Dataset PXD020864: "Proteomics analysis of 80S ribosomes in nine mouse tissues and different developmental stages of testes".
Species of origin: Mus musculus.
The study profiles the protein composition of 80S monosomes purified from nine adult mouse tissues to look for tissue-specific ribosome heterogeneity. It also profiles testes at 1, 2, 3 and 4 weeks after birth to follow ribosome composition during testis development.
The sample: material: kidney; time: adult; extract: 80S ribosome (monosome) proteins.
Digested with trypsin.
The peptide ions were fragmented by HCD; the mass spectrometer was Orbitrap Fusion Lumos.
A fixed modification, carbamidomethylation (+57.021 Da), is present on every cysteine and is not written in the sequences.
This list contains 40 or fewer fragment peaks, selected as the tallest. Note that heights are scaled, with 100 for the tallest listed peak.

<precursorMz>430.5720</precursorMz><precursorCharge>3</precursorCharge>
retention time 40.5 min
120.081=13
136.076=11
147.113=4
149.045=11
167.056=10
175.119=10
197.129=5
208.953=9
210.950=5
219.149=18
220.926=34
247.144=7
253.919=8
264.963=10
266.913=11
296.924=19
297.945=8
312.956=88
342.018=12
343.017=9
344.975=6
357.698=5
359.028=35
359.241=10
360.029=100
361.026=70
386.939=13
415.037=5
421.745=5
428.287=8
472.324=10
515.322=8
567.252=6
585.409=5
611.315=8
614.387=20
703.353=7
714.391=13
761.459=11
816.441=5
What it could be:
1. IFALMPEKNAR (prob. 60%)
Observed mass: 1288.694 Da
Peak assignments: 714.391 = y6; 120.081 = immonium F; 175.119 = y1; 357.698 = y6++
Apparently also in the isolation window: VFVSPLAK, 2+, precursor 430.77. Ions: 147.113 = y1; 247.144 = b2; 428.287 = y4; 515.322 = y5; 614.387 = y6; 761.459 = y7